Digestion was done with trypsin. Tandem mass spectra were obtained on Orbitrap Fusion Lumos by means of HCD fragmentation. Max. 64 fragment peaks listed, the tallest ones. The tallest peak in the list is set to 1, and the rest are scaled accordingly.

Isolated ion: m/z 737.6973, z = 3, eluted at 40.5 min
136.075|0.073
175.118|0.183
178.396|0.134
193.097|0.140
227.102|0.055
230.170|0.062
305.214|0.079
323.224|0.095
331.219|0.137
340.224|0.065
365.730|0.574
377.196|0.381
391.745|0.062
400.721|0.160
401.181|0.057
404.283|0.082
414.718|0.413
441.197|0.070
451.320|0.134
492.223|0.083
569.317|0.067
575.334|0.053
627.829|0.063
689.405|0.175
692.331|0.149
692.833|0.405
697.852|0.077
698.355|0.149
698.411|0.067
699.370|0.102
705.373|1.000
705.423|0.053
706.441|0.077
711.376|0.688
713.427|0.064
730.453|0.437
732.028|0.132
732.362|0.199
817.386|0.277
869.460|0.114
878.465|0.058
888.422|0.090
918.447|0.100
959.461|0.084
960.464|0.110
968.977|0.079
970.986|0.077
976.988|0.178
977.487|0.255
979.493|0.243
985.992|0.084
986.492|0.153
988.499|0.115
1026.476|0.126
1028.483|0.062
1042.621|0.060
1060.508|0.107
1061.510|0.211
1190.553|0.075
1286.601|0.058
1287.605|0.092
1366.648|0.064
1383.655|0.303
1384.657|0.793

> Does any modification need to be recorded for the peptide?
Yes. Reportable: a TMTpro tag on the N-terminus and phosphorylation on S4.

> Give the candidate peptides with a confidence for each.
(+304.21)-VTRS(+79.97)PPETAAPVEDMAR, probability 99%

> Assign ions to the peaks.
y1+ (175.12); y3+ (377.20); y4+ (492.22); y7+ (817.39); y8+ (888.42); y9+ (959.46); y10+ (1060.51); y12+ (1286.60); y13+ (1383.66); y13++ (692.33); b1+ (404.28); b3++ (331.22); b4++ (414.72); b10++ (697.85); b4-H3PO4+ (730.45); b4-H3PO4++ (365.73); p-NH3+++ (732.03); int PVED (441.20); tag ion (305.21); p-NH3+++ M+1 (732.36)

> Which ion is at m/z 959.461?
Assignment for m/z 959.461: y9+, i.e. the last 9 residues (AAPVEDMAR), charge 1+.